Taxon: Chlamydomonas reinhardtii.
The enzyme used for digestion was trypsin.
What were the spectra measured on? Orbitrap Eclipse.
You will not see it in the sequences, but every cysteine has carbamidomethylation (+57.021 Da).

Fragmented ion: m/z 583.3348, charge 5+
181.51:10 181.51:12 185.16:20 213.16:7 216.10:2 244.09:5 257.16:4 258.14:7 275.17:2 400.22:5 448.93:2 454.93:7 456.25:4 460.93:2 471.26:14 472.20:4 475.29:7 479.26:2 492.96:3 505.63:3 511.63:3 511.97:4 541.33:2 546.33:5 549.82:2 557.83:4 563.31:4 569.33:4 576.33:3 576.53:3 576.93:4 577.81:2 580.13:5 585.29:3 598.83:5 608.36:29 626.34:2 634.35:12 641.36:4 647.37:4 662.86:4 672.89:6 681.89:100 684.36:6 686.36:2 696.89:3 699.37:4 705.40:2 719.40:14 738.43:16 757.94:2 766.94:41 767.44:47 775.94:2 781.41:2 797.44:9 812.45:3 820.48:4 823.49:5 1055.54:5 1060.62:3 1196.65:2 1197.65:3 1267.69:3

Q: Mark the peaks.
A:
a_2: 185.16
b_2: 213.16
int NE-CO: 216.10
int NE: 244.09
y_2-H2O: 257.16
y_2-NH3: 258.14
y_2: 275.17
int KEAA: 400.22
y_12+++: 454.93
b_4: 456.25
int NELD: 472.20
y_4: 475.29
y_14+++: 511.63
y_14+++ isotope: 511.97
a_5: 541.33
y_5: 546.33
y_10++: 557.83
b_10++: 563.31
b_5: 569.33
b_11++: 598.83
y_11++: 608.36
b_12++: 634.35
y_6: 647.37
y_12-H2O++: 672.89
y_12++: 681.89
b_6: 684.36
b_14++: 719.40
y_13++: 738.43
y_14-H2O++: 757.94
y_14++: 766.94
y_14++ isotope: 767.44
b_15++: 775.94
b_7: 797.44
y_15++: 823.49
b_11: 1196.65
b_11 isotope: 1197.65
b_12: 1267.69

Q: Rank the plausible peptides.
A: LVNELDIKEAAALGLFTRPLTTASIQK [secure, 99%]

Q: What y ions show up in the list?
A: y2, y4, y5, y6, y10, y11, y12, y13, y14 and y15.

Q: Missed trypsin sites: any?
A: The chain stayed uncut after K8, which makes 1.

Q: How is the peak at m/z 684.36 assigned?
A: The m/z 684.36 peak is b_6, meaning the first 6 residues (LVNELD), charge 1+.